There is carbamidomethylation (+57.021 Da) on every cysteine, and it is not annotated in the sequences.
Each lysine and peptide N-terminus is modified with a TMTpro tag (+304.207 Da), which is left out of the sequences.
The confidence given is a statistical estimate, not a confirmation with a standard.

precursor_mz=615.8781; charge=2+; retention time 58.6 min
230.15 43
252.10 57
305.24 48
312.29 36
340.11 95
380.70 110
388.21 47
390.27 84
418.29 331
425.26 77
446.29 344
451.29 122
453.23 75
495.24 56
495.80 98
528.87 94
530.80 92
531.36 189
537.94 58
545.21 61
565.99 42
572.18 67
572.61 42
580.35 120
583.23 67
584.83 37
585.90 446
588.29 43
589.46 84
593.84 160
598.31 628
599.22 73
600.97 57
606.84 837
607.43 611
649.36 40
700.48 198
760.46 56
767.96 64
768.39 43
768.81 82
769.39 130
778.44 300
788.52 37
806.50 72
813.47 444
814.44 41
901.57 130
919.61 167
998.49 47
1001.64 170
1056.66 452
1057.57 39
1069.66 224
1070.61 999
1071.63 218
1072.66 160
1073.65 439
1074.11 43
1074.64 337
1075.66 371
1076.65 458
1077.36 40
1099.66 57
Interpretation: LLSTSIHR (0.95)
Monoisotopic mass: 1229.7417 Da; Precursor mass error: -0.0 ppm; Explained intensity: 29%; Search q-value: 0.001
Fragment ions: y2 (312.29), a1 (390.27), b1 (418.29), y3 (425.26), y4-NH3 (495.24), b7++ (528.87), b2 (531.36), precursor-H2O++ (606.84), y6 (700.48), b5-H2O (788.52), b5 (806.50), y7 (813.47), y7 iso1 (814.44), b6-H2O (901.57), b6 (919.61), b7 (1056.66), b7 iso1 (1057.57)

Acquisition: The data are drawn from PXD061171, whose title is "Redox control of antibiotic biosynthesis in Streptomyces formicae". Source organism: Streptomyces formicae. Conditions of this sample: material: whole-cell biomass; medium: SFM agar; time: 5 days growth. Proteins were cut into peptides with trypsin. Instrument: Orbitrap Eclipse, CID. Fragments were measured at unit resolution, so match them within 0.5 m/z.